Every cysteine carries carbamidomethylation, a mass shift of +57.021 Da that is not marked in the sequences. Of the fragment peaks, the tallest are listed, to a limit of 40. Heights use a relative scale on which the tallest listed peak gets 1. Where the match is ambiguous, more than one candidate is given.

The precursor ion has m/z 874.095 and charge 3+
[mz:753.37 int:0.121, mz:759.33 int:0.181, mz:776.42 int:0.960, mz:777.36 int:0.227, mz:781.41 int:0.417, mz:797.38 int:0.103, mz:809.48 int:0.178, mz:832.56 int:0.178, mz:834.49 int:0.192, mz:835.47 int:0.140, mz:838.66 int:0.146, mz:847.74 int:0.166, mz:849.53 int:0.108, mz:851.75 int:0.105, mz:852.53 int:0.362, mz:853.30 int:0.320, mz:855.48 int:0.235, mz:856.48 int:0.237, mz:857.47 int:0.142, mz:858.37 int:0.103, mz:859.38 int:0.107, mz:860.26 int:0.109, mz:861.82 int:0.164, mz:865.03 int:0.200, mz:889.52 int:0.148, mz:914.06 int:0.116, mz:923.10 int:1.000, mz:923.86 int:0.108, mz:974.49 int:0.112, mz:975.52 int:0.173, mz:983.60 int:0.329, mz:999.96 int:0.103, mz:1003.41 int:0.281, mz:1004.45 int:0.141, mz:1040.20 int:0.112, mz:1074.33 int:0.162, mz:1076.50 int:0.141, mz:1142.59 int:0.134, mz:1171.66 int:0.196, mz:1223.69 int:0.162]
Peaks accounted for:
* 776.42 = y6
* 889.52 = y7
* 1003.41 = y8
* 1074.33 = y9
* 809.48 = b15++
* 923.10 = b17++
* 1223.69 = b22++
* 759.33 = y6-NH3
* 777.36 = y6 iso1
* 1004.45 = y8 iso1
ID: YGESTKELDGYVGFANLPNQVYR, 0.90
Mods: none
Chemical formula: C118H174N30O38
Matched intensity: 40%
Bonds covered: 5 of 22
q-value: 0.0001
Stretches of unproven order: Y1-F14, P18-Y22

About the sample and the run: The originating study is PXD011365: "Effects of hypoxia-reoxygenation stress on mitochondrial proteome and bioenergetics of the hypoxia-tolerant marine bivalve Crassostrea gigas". organism=Magallana gigas. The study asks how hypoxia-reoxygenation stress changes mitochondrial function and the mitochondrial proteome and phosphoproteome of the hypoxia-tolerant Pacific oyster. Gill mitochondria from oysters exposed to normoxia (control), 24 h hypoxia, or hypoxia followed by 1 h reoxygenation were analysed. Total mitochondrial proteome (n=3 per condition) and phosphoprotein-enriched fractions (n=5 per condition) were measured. Recorded for this sample: material: gill mitochondria; extract: phosphoprotein-enriched mitochondrial proteins. Digestion was done with trypsin. The fragment scans are low resolution (about ±0.5 m/z).